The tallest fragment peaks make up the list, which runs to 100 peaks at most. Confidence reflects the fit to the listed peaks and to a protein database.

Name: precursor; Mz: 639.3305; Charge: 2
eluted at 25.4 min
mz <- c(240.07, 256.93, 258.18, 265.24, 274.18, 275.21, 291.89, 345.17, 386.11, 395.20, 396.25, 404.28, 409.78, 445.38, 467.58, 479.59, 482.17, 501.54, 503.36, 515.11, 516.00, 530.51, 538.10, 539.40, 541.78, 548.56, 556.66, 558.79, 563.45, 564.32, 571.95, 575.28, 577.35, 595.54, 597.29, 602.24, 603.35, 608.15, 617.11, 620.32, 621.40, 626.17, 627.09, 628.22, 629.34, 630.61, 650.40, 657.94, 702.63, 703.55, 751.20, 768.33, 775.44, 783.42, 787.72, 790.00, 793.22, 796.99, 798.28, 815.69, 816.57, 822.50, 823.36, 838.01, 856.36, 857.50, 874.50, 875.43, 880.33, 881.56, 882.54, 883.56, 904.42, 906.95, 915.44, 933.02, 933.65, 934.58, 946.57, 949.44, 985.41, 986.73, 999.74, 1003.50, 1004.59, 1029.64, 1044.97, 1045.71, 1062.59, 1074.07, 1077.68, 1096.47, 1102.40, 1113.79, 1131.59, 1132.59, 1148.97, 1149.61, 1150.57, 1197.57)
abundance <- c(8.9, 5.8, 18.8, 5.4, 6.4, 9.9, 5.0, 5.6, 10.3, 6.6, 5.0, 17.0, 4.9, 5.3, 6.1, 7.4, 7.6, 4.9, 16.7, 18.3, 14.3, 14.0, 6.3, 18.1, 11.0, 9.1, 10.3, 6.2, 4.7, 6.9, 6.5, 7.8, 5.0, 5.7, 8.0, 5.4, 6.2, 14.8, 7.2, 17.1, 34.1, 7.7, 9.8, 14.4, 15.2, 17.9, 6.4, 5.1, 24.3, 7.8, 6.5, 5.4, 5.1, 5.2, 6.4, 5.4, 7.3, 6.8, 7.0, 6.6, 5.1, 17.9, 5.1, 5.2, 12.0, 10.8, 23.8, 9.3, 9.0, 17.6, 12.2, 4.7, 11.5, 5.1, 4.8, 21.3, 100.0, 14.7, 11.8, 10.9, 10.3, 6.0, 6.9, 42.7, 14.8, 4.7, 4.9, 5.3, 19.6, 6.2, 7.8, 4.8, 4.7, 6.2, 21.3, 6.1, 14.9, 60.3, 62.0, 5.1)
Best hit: KSEPWFVEQK
How sure: 99%
Other possibilities: none close
Modifications: none
Chemical formula: C60H88N14O17
Precursor error: +1.0 ppm
Intensity explained: 35%
Observed mass: 1276.646 Da
Peak labels: y7 at 933.65 | y9 at 1149.61 | b8 at 1003.50 | b7 at 874.50 | b9 at 1131.59 | y8 at 1062.59 | y2-NH3 at 258.18 | prec-H2O^2 at 630.61 | y3 at 404.28 | y4 at 503.36 | b8 isotope at 1004.59 | y7 isotope at 934.58 | b5 at 628.22 | y2 at 275.21 | b7 isotope at 875.43 | y5 at 650.40 | b3 at 345.17 | b6 at 775.44 | y7-H2O at 915.44

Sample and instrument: The study examines how salt (NaCl) concentration in the growth medium affects squalene metabolism in the thraustochytrid Thraustochytrium sp. ATCC 26185. Cells grown at 0 and 5 g/L NaCl were harvested at the point of highest specific squalene productivity and compared by fractionated proteomics. Cells harvested by centrifugation; 100 µg total protein digested per sample; peptides separated into eight fractions, each analysed by LC-MS/MS on LTQ Orbitrap Elite. Experimental condition: organism: Thraustochytrium sp; strain: ATCC 26185; material: cells; treatment: NaCl 0 g/L. Cleavage enzyme: trypsin. Dissociation method: CID. MS2 resolution: low (0.5 m/z tolerance).